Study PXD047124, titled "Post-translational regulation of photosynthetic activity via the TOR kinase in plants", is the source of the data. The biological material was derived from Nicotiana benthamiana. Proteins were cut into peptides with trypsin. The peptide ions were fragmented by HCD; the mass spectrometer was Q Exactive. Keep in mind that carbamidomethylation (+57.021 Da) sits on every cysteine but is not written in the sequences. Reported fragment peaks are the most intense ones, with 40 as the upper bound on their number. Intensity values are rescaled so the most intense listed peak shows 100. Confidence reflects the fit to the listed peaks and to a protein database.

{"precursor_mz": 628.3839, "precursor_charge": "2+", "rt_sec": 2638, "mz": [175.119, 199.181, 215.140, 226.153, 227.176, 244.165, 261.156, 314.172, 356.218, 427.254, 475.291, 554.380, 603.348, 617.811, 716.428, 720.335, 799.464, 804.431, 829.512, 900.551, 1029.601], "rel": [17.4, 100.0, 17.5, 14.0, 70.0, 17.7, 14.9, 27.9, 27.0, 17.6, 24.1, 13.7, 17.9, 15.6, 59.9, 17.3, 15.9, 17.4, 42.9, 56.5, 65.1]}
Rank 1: LLEAIIQTLGGK
ID confidence: 99%
Close rivals: none
Mods: none | Precursor error: -1.2 ppm | Matched intensity: 81% | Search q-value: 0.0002 | Residues the ladder does not order: T8-L9, G10-K12
Explained peaks: 199.181 a2, 227.176 b2, 1029.601 y10, 716.428 y7, 900.551 y9, 829.512 y8, 314.172 int. LEA, 356.218 b3, 475.291 y5, 603.348 y6, 427.254 b4, 215.140 int. TL, 261.156 y3